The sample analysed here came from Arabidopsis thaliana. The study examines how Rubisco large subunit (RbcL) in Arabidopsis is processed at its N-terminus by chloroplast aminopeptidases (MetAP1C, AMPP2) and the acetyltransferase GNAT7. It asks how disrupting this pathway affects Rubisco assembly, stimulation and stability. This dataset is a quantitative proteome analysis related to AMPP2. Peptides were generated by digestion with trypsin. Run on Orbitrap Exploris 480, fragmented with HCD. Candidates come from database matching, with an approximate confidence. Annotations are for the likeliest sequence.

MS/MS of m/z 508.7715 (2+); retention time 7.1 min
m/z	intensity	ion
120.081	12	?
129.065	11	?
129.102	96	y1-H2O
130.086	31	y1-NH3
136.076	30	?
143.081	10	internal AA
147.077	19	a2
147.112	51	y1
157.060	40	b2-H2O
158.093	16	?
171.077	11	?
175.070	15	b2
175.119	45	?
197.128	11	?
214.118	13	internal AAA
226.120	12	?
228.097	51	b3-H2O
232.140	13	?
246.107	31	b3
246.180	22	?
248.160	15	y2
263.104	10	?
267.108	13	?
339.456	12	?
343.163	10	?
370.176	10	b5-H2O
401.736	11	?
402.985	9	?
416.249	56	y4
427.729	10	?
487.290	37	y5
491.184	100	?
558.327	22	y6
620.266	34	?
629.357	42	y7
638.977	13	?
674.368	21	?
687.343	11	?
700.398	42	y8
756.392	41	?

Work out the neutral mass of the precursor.
It is 1015.528 Da, since (m/z − 1.00728) × 2 gives that value.

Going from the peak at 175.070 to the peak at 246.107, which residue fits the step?
The match is alanine (A): gap 71.037, residue mass 71.037.

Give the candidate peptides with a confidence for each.
SSAAAAAAPATK, probability 0.99

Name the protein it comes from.
Photosystem I reaction center subunit II-1, chloroplastic (psaD1, Q9S7H1), residues 50 to 61.

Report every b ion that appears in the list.
b2 and b3.